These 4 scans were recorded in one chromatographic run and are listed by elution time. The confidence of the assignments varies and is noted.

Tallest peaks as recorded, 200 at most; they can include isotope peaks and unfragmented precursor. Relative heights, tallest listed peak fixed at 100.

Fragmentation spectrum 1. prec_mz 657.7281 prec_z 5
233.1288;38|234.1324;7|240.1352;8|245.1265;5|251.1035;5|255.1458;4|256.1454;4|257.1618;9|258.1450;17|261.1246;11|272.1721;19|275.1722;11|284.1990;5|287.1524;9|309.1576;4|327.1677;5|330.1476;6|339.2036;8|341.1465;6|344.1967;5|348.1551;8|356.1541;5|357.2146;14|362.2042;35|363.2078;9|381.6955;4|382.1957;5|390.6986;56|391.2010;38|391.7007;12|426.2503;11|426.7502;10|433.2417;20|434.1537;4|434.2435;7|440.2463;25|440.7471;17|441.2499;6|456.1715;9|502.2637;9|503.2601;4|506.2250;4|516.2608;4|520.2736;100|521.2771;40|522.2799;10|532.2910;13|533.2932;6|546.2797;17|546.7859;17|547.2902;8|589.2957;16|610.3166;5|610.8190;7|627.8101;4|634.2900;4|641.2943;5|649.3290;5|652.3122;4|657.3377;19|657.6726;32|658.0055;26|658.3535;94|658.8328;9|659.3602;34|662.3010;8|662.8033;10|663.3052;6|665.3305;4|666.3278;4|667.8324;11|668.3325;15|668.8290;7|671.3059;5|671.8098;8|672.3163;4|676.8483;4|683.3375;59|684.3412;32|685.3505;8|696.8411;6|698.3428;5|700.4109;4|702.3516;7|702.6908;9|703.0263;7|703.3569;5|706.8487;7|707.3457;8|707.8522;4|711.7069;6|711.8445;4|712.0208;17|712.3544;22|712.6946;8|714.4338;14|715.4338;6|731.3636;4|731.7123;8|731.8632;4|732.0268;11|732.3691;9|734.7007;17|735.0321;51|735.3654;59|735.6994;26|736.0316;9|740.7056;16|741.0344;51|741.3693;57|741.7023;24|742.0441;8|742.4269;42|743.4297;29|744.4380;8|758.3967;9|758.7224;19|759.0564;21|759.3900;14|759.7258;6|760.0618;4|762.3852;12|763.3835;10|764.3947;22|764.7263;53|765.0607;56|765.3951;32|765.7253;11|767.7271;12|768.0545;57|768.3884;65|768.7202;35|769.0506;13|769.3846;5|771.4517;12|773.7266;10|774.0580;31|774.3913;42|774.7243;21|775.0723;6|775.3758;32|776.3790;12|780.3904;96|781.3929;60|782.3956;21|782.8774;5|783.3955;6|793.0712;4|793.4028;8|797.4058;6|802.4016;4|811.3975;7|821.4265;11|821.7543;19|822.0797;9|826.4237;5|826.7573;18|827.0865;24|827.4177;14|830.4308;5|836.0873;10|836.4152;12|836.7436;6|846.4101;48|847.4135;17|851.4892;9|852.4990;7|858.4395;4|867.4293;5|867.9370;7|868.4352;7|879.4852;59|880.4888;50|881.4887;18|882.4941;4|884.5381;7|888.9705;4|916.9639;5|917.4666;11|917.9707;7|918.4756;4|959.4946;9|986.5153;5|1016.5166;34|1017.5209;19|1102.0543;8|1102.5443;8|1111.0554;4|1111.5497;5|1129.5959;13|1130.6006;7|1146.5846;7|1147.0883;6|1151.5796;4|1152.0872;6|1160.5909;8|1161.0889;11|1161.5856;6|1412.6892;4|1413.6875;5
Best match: FRVEPLHPDQDQTLVH(cam)YSVWPYSASQK - 55%; or FRVEPLHPDQD(cam)QTLVHYSVWPYSASQK - 15%; or none of these - 30%
Positional isomers that this scan does not fully resolve.
Matched peaks (best match): 257.1618 (y2-H2O) | 258.1450 (y2-NH3) | 275.1722 (y2) | 287.1524 (b2-NH3) | 330.1476 (int(PYS-H2O)) | 341.1465 (int(PDQ)) | 344.1967 (y3-H2O) | 348.1551 (int(PYS)) | 362.2042 (y3) | 363.2078 (y3 13C) | 381.6955 (y7-H2O(2+)) | 390.6986 (y7(2+)) | 391.2010 (y7(2+) 13C) | 391.7007 (y7(2+) 13C2) | 433.2417 (y4) | 434.2435 (y4 13C) | 440.2463 (b7(2+)) | 440.7471 (b7(2+) 13C) | 441.2499 (b7(2+) 13C2) | 456.1715 (int(PDQD)) | 502.2637 (y5-H2O) | 506.2250 (int(PYSAS)) | 520.2736 (y5) | 521.2771 (y5 13C) | 522.2799 (y5 13C2) | 532.2910 (b4) | 533.2932 (b4 13C) | 610.3166 (b10(2+)) | 610.8190 (b10(2+) 13C) | 665.3305 (y6-H2O) | 667.8324 (b11(2+)) | 668.3325 (b11(2+) 13C) | 668.8290 (b11(2+) 13C2) | 683.3375 (y6) | 684.3412 (y6 13C) | 685.3505 (y6 13C2) | 714.4338 (a6) | 715.4338 (a6 13C) | 732.0268 (y18(3+)) | 740.7056 (b18(3+)) | 742.4269 (b6) | 743.4297 (b6 13C) | 744.4380 (b6 13C2) | 762.3852 (y7-H2O) | 763.3835 (y7-H2O 13C) | 773.7266 (b19(3+)) | 780.3904 (y7) | 781.3929 (y7 13C) | 782.3956 (y7 13C2) | 783.3955 (y7 13C3) | 851.4892 (a7) | 852.4990 (a7 13C) | 879.4852 (b7) | 880.4888 (b7 13C) | 881.4887 (b7 13C2) | 882.4941 (b7 13C3) | 1151.5796 (b19-NH3(2+)) | 1152.0872 (b19-NH3(2+) 13C)

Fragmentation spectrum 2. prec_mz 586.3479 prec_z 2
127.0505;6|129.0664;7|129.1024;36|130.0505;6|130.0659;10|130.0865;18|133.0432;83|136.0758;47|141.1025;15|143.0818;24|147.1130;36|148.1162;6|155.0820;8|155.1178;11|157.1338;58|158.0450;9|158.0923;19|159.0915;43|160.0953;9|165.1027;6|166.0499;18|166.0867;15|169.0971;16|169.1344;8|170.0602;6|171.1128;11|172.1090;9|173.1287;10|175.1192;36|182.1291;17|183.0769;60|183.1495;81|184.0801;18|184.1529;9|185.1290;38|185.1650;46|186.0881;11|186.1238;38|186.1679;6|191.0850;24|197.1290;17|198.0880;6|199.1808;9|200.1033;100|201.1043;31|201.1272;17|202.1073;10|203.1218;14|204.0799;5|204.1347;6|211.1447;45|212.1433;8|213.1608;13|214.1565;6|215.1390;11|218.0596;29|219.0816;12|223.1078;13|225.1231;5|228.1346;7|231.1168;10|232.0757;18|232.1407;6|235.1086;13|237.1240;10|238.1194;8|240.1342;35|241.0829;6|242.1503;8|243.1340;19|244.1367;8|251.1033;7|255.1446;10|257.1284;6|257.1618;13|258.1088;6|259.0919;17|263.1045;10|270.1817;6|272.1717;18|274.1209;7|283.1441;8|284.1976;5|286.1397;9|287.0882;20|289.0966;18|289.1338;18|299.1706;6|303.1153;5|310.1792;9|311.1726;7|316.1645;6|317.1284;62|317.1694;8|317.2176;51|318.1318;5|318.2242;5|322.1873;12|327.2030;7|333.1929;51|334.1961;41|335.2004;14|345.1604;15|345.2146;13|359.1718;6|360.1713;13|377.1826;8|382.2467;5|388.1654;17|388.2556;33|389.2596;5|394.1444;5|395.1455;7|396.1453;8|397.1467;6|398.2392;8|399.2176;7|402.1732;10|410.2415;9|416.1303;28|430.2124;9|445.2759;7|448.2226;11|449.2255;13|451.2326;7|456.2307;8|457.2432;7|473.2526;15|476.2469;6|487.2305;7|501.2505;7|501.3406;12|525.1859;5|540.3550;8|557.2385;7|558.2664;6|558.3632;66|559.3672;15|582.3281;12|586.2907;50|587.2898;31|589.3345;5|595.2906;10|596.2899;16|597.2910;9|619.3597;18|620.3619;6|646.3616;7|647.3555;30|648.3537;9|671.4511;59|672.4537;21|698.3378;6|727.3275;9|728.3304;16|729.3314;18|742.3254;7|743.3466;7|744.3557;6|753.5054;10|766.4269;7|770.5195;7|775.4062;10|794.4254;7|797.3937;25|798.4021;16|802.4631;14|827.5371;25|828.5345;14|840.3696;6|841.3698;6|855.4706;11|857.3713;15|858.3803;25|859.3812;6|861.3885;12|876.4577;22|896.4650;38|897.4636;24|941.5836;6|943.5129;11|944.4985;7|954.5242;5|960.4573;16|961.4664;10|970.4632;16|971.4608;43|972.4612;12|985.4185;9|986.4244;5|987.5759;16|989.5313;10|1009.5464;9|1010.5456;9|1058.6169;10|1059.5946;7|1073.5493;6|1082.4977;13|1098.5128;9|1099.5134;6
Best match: IAC(cam)GVIGLAK(cam)I - 75%; or none of these - 25%
Matched peaks: 133.0432 (imm. C(cam)) | 157.1338 (a2) | 185.1290 (b2) | 317.1694 (a3) | 317.2176 (y2) | 318.2242 (y2 13C) | 345.1604 (b3) | 388.2556 (y3) | 389.2596 (y3 13C) | 402.1732 (b4) | 473.2526 (a5) | 501.2505 (b5) | 501.3406 (y4) | 558.3632 (y5) | 559.3672 (y5 13C) | 671.4511 (y6) | 672.4537 (y6 13C) | 766.4269 (b8-H2O) | 770.5195 (y7) | 827.5371 (y8) | 828.5345 (y8 13C) | 855.4706 (b9) | 987.5759 (y9) | 1058.6169 (y10)

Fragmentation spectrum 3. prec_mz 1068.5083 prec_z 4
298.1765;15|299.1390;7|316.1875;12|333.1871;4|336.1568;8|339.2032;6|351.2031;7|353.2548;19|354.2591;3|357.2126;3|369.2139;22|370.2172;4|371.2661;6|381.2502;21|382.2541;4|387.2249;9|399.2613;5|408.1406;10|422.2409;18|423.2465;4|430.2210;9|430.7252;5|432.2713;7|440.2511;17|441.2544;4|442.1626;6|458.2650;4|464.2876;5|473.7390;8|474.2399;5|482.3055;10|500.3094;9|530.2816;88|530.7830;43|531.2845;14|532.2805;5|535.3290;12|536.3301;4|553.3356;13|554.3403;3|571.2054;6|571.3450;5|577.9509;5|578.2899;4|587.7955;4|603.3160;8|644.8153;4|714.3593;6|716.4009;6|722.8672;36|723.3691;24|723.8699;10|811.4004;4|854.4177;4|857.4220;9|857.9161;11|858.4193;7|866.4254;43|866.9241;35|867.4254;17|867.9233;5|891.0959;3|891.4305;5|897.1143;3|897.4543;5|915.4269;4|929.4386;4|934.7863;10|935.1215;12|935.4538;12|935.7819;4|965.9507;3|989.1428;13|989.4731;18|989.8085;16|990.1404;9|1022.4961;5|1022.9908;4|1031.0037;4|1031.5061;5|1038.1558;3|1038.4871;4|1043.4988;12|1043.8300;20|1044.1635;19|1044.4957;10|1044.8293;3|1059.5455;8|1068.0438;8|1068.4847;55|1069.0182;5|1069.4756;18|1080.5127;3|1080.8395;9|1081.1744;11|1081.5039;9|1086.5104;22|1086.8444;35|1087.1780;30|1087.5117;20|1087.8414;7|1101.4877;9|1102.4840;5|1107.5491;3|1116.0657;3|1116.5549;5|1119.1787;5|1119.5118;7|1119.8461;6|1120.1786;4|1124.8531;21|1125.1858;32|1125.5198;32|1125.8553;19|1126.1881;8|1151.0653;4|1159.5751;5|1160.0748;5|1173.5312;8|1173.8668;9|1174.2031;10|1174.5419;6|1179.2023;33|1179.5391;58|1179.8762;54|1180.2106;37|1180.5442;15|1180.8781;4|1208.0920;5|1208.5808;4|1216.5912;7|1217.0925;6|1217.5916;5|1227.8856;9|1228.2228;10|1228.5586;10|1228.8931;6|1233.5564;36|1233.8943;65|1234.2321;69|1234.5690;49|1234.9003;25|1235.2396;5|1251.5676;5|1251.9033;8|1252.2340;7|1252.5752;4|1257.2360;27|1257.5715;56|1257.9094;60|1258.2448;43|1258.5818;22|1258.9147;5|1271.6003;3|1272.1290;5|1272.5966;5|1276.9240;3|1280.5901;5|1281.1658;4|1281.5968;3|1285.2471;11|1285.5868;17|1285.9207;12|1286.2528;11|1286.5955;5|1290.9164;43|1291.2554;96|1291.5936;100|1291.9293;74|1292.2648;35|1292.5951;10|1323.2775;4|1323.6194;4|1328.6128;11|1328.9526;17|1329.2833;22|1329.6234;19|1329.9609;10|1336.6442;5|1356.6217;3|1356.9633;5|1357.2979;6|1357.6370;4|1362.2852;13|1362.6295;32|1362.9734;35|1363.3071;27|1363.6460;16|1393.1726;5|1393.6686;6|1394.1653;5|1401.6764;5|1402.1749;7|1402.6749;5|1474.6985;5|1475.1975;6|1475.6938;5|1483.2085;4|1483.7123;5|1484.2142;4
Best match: ALTITAYYDEYYNQQNSGILTDATDRNDLSPNSETRR via the M+2 peak - 99%
Matched peaks: 298.1765 (int(LSP)) | 316.1875 (int(TIT)) | 336.1568 (int(TAY)) | 371.2661 (a4) | 381.2502 (b4-H2O) | 382.2541 (b4-H2O 13C) | 387.2249 (int(TITA)) | 399.2613 (b4) | 408.1406 (int(YDE)) | 430.2210 (y7(2+)) | 430.7252 (y7(2+) 13C) | 432.2713 (y3) | 442.1626 (int(YYD)) | 473.7390 (y8(2+)) | 474.2399 (y8(2+) 13C) | 482.3055 (b5-H2O) | 500.3094 (b5) | 530.2816 (y9(2+)) | 530.7830 (y9(2+) 13C) | 531.2845 (y9(2+) 13C2) | 553.3356 (b6-H2O) | 554.3403 (b6-H2O 13C) | 571.2054 (int(YYDE)) | 571.3450 (b6) | 577.9509 (y15(3+)) | 578.2899 (y15(3+) 13C) | 587.7955 (y10(2+)) | 644.8153 (y11(2+)) | 714.3593 (y12-NH3(2+)) | 716.4009 (b7-H2O) | 722.8672 (y12(2+)) | 723.3691 (y12(2+) 13C) | 723.8699 (y12(2+) 13C2) | 811.4004 (y22(3+)) | 857.4220 (y15-H2O(2+)) | 857.9161 (y15-NH3(2+)) | 858.4193 (y15-NH3(2+) 13C) | 866.4254 (y15(2+)) | 866.9241 (y15(2+) 13C) | 867.4254 (y15(2+) 13C2) | 867.9233 (y15(2+) 13C3) | 915.4269 (y16-NH3(2+)) | 929.4386 (y8-NH3) | 934.7863 (y25(3+)) | 935.1215 (y25(3+) 13C) | 935.4538 (y25(3+) 13C2) | 935.7819 (y25(3+) 13C3) | 965.9507 (y17-NH3(2+)) | 989.1428 (y26(3+)) | 989.4731 (y26(3+) 13C) | 989.8085 (y26(3+) 13C2) | 990.1404 (y26(3+) 13C3) | 1022.4961 (y18-NH3(2+)) | 1022.9908 (y18-NH3(2+) 13C) | 1031.0037 (y18(2+)) | 1031.5061 (y18(2+) 13C) | 1043.4988 (y27(3+)) | 1043.8300 (y27(3+) 13C) | 1044.1635 (y27(3+) 13C2) | 1044.4957 (y27(3+) 13C3) | 1059.5455 (y9) | 1086.5104 (y28(3+)) | 1086.8444 (y28(3+) 13C) | 1087.1780 (y28(3+) 13C2) | 1087.5117 (y28(3+) 13C3) | 1107.5491 (y20-NH3(2+)) | 1116.0657 (y20(2+)) | 1124.8531 (y29(3+)) | 1125.1858 (y29(3+) 13C) | 1125.5198 (y29(3+) 13C2) | 1125.8553 (y29(3+) 13C3) | 1151.0653 (y21-NH3(2+)) | 1159.5751 (y21(2+)) | 1160.0748 (y21(2+) 13C) | 1179.2023 (y30(3+)) | 1179.5391 (y30(3+) 13C) | 1179.8762 (y30(3+) 13C2) | 1180.2106 (y30(3+) 13C3) | 1208.0920 (y22-NH3(2+)) | 1216.5912 (y22(2+)) | 1217.0925 (y22(2+) 13C) | 1217.5916 (y22(2+) 13C2) | 1233.5564 (y31(3+)) | 1233.8943 (y31(3+) 13C) | 1234.2321 (y31(3+) 13C2) | 1234.5690 (y31(3+) 13C3) | 1257.2360 (y32(3+)) | 1257.5715 (y32(3+) 13C) | 1257.9094 (y32(3+) 13C2) | 1258.2448 (y32(3+) 13C3) | 1271.6003 (y11-NH3) | 1272.5966 (y11-NH3 13C) | 1290.9164 (y33(3+)) | 1291.2554 (y33(3+) 13C) | 1291.5936 (y33(3+) 13C2) | 1291.9293 (y33(3+) 13C3) | 1328.6128 (y34(3+)) | 1328.9526 (y34(3+) 13C) | 1329.2833 (y34(3+) 13C2) | 1329.6234 (y34(3+) 13C3) | 1362.2852 (y35(3+)) | 1362.6295 (y35(3+) 13C) | 1362.9734 (y35(3+) 13C2) | 1363.3071 (y35(3+) 13C3) | 1393.1726 (y25-NH3(2+)) | 1393.6686 (y25-NH3(2+) 13C) | 1394.1653 (y25-NH3(2+) 13C2) | 1401.6764 (y25(2+)) | 1402.1749 (y25(2+) 13C) | 1402.6749 (y25(2+) 13C2) | 1474.6985 (y26-NH3(2+)) | 1475.1975 (y26-NH3(2+) 13C) | 1475.6938 (y26-NH3(2+) 13C2) | 1483.2085 (y26(2+)) | 1483.7123 (y26(2+) 13C) | 1484.2142 (y26(2+) 13C2)

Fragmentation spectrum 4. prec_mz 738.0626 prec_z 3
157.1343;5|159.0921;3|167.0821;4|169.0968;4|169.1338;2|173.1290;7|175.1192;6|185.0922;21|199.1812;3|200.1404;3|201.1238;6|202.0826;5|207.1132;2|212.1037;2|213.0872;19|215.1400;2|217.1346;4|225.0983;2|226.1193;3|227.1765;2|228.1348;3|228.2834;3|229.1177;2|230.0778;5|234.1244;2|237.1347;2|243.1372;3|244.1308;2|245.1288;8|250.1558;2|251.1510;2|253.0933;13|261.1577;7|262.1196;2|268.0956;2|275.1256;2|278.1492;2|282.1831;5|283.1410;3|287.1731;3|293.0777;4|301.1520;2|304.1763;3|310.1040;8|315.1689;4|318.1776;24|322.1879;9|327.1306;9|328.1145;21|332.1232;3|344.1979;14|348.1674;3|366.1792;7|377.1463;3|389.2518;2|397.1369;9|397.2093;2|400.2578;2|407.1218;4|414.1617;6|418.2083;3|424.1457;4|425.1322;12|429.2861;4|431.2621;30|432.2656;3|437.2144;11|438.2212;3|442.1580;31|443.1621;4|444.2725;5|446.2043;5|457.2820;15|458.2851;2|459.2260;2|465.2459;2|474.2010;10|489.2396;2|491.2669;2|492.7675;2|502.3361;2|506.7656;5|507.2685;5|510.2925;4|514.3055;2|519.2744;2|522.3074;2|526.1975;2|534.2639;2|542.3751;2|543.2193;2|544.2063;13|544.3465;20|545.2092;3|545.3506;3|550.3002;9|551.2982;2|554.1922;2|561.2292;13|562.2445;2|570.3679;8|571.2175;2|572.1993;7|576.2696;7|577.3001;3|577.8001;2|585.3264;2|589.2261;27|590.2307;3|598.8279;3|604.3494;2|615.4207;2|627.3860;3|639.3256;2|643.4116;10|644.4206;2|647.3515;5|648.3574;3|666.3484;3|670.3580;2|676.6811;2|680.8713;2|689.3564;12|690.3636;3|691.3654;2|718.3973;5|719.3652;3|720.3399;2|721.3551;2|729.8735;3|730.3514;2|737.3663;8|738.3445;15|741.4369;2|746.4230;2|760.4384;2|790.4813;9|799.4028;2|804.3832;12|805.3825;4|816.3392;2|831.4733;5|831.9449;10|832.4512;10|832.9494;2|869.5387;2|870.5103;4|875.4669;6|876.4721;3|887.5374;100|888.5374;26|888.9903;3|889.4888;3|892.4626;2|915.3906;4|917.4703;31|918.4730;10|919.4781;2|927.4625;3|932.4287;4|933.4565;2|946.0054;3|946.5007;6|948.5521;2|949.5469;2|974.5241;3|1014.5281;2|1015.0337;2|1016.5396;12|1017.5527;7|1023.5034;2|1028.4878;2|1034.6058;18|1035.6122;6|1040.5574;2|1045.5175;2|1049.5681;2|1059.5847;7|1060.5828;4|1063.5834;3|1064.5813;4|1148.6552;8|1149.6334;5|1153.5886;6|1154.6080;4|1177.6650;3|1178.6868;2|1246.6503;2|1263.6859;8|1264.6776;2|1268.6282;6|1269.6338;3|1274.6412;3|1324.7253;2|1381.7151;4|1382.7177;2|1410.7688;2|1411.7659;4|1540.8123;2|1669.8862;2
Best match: ALHDLPAIIDHVLDISGQER - 99%
Matched peaks: 157.1343 (a2) | 175.1192 (y1) | 245.1288 (y4(2+)) | 282.1831 (int(LPA)) | 304.1763 (b3-H2O) | 315.1689 (b6-H2O(2+)) | 322.1879 (b3) | 366.1792 (int(LHD)) | 397.2093 (int(DLPA)) | 437.2144 (b4) | 438.2212 (b4 13C) | 465.2459 (int(IDHV)) | 489.2396 (y4) | 510.2925 (int(PAIID)) | 522.3074 (a5) | 550.3002 (b5) | 576.2696 (y5) | 577.3001 (y10(2+)) | 577.8001 (y10(2+) 13C) | 598.8279 (b11(2+)) | 647.3515 (b6) | 648.3574 (b6 13C) | 689.3564 (y6) | 690.3636 (y6 13C) | 691.3654 (y6 13C2) | 718.3973 (b7) | 804.3832 (y7) | 805.3825 (y7 13C) | 831.4733 (b8) | 831.9449 (y15(2+)) | 832.4512 (y15(2+) 13C) | 832.9494 (y15(2+) 13C2) | 917.4703 (y8) | 918.4730 (y8 13C) | 919.4781 (y8 13C2) | 946.0054 (y17(2+)) | 946.5007 (b18-NH3(2+)) | 1014.5281 (y18(2+)) | 1015.0337 (y18(2+) 13C) | 1016.5396 (y9) | 1059.5847 (b10) | 1060.5828 (b10 13C) | 1153.5886 (y10) | 1268.6282 (y11) | 1269.6338 (y11 13C) | 1381.7151 (y12) | 1382.7177 (y12 13C)

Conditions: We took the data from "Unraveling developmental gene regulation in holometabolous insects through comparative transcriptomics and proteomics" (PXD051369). The biological source of the sample is Bombyx mori. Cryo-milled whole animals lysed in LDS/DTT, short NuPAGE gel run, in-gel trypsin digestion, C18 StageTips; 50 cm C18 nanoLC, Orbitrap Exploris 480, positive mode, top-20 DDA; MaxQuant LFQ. The protease used was trypsin. The fragmentation method was HCD, and the measurements were made on Orbitrap Exploris 480.